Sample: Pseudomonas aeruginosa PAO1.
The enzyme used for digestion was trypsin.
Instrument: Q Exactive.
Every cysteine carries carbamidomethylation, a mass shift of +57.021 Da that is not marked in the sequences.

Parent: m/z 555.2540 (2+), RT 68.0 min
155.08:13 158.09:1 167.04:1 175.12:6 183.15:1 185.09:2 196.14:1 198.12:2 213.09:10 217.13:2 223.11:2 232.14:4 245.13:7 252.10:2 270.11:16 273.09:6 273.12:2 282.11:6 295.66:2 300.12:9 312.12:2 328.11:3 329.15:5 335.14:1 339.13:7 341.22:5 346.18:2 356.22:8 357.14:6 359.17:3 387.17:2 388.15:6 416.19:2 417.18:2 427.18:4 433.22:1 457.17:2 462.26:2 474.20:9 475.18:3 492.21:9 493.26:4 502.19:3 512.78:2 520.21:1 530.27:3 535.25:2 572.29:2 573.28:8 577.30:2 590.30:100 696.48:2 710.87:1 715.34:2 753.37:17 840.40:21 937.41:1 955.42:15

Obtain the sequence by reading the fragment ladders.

The precursor at m/z 555.2540 with charge 2+ has a neutral mass of 1108.493 Da.

y series (read from the C-terminus; start 19.018, water plus a proton):
y1 175.12: +156.10 = R
y2 232.14: +57.02 = G
y3 346.18: +114.04 = N
y5 590.30: +244.12 = tentatively F + P, or L/I + M, order unknown
y6 753.37: +163.07 = Y
y7 840.40: +87.03 = S
y8 955.42: +115.02 = D
From the final y ion to the full peptide (MH+): 154.08 = tentatively G + P, order unknown

b series read N-terminus first; origin at a proton (1.007):
b2 155.08: +154.07 = tentatively G + P, order unknown
b3 270.11: +115.03 = D
b4 357.14: +87.03 = S
b5 520.21: +163.07 = Y

From these steps alone: [154.07]DSY[244.12]NGR.

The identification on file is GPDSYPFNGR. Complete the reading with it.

GP accounts for the 154.07 gap (calc. 154.074).
PF accounts for the 244.12 gap (calc. 244.121).
The whole peptide comes to 1108.494 Da, against 1108.493 measured.

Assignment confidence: 99%
Peak annotations: {"590.30": "y5", "840.40": "y7", "753.37": "y6", "270.11": "b3", "955.42": "y8", "155.08": "b2", "213.09": "internal PD", "492.21": "a5", "300.12": "internal PDS", "573.28": "y5-17", "245.13": "internal PF", "339.13": "b4-18", "282.11": "internal PDS-18", "175.12": "y1", "357.14": "b4", "232.14": "y2", "502.19": "b5-18", "359.17": "internal PFN", "185.09": "internal PD-28", "252.10": "b3-18", "217.13": "internal PF-28", "295.66": "y5^2", "416.19": "internal PFNG", "346.18": "y3", "520.21": "b5", "937.41": "y8-18", "158.09": "y1-17"}